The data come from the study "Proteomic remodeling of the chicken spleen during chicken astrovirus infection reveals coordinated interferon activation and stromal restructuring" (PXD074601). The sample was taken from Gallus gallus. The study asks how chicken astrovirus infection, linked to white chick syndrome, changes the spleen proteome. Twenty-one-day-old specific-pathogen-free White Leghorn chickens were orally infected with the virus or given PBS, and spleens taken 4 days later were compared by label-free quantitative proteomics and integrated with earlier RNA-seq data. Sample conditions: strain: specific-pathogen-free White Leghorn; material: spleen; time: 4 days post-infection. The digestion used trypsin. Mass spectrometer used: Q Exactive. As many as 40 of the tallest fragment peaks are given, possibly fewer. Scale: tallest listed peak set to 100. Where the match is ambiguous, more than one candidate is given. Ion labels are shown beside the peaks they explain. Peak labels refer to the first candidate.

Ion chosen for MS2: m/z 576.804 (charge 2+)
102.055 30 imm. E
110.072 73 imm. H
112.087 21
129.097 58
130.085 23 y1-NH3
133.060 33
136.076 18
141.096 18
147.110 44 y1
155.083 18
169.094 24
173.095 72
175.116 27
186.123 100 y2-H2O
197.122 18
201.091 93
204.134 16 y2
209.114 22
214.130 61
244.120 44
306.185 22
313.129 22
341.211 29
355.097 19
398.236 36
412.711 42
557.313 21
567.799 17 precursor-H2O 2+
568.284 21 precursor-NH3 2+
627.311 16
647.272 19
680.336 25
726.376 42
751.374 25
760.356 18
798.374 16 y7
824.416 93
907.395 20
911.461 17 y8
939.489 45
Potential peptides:
1. QLIEAHEQGK: 0.90
Mods: none | Intensity explained: 26% | Bond coverage: 4 of 9 | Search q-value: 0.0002 | Neutral mass: 1151.593 Da